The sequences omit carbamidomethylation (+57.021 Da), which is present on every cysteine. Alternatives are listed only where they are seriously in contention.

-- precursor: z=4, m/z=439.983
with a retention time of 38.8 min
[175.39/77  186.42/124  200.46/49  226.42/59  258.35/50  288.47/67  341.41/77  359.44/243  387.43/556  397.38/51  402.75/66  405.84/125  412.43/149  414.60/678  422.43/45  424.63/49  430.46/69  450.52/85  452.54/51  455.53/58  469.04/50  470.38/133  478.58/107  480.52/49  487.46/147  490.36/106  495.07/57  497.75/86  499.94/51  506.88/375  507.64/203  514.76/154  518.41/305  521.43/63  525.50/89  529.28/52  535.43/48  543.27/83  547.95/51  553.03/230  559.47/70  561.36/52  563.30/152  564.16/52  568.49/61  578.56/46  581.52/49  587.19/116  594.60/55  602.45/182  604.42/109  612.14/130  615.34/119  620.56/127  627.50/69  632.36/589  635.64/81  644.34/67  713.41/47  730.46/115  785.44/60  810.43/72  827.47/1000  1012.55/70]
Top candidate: RTEMNIGKPQDQALR [99%]
Modified residues: none
Chemical formula: C72H125N25O24S
Theoretical neutral mass: 1755.9050 Da
Explained intensity: 64%
Bond coverage: 13 of 14
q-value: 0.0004
Protein: Septin-9 isoform X1 (SEPTIN9, A0A6J0T3T9)
Position in protein: 151-165
Protein's organism: Pogona vitticeps
Precursor neutral mass: 1755.903 Da
Order not fixed by the main ion series: R1-T2
What each peak is: 175.39 is y1, 258.35 is b2, 288.47 is y2, 341.41 is y3-H2O, 359.44 is y3, 387.43 is b3, 414.60 is y7++, 470.38 is y4-NH3, 478.58 is y8++, 487.46 is y4, 490.36 is a4, 506.88 is y9++, 514.76 is b9++, 518.41 is b4, 563.30 is y10++, 578.56 is b10++, 602.45 is y5, 604.42 is a5, 615.34 is b5-NH3, 620.56 is y11++, 632.36 is b5, 730.46 is y6, 785.44 is b7-NH3, 827.47 is y7

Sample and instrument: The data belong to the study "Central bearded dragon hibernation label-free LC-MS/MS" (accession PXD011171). This sample is of Pogona vitticeps origin. Protease used: trypsin. Which instrument? Orbitrap Fusion Lumos. Fragment tolerance: 0.5 m/z.